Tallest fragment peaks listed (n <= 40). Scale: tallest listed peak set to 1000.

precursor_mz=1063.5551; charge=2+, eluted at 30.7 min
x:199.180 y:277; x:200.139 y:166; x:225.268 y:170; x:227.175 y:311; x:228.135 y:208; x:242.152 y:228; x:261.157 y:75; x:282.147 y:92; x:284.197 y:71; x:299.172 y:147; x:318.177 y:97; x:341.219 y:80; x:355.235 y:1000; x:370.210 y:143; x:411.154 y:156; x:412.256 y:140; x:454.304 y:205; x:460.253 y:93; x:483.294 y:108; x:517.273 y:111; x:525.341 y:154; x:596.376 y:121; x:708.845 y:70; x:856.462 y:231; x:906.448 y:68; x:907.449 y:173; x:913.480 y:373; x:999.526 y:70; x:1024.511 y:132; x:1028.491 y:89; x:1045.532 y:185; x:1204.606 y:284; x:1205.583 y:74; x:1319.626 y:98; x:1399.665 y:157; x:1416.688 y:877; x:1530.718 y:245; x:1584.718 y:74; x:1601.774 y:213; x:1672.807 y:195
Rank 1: LIQVAANPDYQGPNK(+57.02)AQNK [fair, 65%]
Measured neutral mass: 2125.096 Da
Ion assignments:
199.180,a2
200.139,int QV-CO
227.175,b2
228.135,int QV
242.152,int IQ
261.157,y2
299.172,int QVA
341.219,int IQV
355.235,b3
370.210,int QVAA
412.256,int IQVA
454.304,b4
460.253,y4
525.341,b5
596.376,b6
708.845,y12^2+
856.462,y7
913.480,y8
1024.511,y9-NH3
1204.606,y10
1319.626,y11
1399.665,y12-NH3
1416.688,y12
1530.718,y13
1584.718,y14-NH3
1601.774,y14
1672.807,y15

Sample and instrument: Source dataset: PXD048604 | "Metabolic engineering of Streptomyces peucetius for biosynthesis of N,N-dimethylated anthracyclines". The sample was taken from Streptomyces peucetius subsp. caesius. Proteolysis was carried out with trypsin. The mass spectrometer used was Q Exactive HF, with HCD as the fragmentation method.